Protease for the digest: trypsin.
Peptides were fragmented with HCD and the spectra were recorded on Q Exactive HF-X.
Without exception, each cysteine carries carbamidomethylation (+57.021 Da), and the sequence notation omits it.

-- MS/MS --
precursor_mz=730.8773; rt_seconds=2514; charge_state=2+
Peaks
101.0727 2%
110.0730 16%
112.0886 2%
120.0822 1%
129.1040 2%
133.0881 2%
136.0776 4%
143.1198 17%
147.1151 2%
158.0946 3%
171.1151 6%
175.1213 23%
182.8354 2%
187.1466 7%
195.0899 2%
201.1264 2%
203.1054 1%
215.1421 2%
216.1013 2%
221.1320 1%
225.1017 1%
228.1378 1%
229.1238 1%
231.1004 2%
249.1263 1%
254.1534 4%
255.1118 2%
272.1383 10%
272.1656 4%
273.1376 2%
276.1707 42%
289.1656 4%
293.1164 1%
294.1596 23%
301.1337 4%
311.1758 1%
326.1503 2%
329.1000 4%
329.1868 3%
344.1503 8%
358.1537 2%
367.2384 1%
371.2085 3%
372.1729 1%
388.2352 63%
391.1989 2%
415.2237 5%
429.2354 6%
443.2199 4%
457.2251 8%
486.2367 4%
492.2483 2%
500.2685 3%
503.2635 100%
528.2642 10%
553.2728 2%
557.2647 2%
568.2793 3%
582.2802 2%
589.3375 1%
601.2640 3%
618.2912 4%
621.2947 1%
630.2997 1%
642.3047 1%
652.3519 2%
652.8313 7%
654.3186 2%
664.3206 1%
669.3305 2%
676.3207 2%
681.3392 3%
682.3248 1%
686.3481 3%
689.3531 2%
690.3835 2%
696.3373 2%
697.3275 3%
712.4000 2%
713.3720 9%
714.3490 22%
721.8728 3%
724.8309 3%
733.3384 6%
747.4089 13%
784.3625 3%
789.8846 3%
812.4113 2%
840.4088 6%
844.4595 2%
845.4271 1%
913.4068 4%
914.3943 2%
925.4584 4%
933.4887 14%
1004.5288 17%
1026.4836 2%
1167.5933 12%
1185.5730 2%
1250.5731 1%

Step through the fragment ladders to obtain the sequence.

Neutral mass 1459.740 Da (precursor m/z 730.8773, 2+).

Reading from the C-terminal end, the y series starts at water plus a proton (19.018):
y1 175.1213: +156.1035 = R
y2 276.1707: +101.0494 = T
y3 391.1989: +115.0282 = D
y5 589.3375: +198.1386 = a gap consistent with V + V
y6 690.3835: +101.0460 = T
y7 747.4089: +57.0254 = G
y8 933.4887: +186.0798 = W
y9 1004.5288: +71.0401 = A
y10 1167.5933: +163.0645 = Y
Delta (MH+ - last y): 293.15 = possibly H + R

b ladder as read from the N-terminus, with a proton (1.007) as the base:
b? 294.1596: +293.1523 = possibly H + R
b? 457.2251: +163.0655 = Y
b? 528.2642: +71.0391 = A
b? 714.3490: +186.0848 = W
b? 1185.5730: +471.2240 = a gap, left open
Gap between the last b ion and the whole peptide (MH+, less water): 257.16 = possibly R + T

What the steps support is [293.1523]YAWGT[198.1386]DTR; they leave the rest open.

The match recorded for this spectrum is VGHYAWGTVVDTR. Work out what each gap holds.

293.1523: VGH, 293.149 by calculation
198.1386: VV, 198.137 by calculation
Calculated mass 1459.721 Da; observed 1459.740 Da.

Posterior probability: 0.99
Peak labels: H immonium at 110.0730; R-NH3 immonium at 112.0886; a2 at 129.1040; Y immonium at 136.0776; y1-NH3 at 158.0946; y1 at 175.1213; y2 at 276.1707; b3 at 294.1596; int. GHY at 358.1537; int. HYA at 372.1729; y3 at 391.1989; int. TVVD at 415.2237; b4 at 457.2251; a5 at 500.2685; b5 at 528.2642; y5 at 589.3375; y11²⁺ at 652.8313; y12²⁺ at 681.3392; a6 at 686.3481; y6 at 690.3835; b6-H2O at 696.3373; b6 at 714.3490; p-H2O²⁺ at 721.8728; y7 at 747.4089; y8 at 933.4887; y9 at 1004.5288; y10 at 1167.5933; b11 at 1185.5730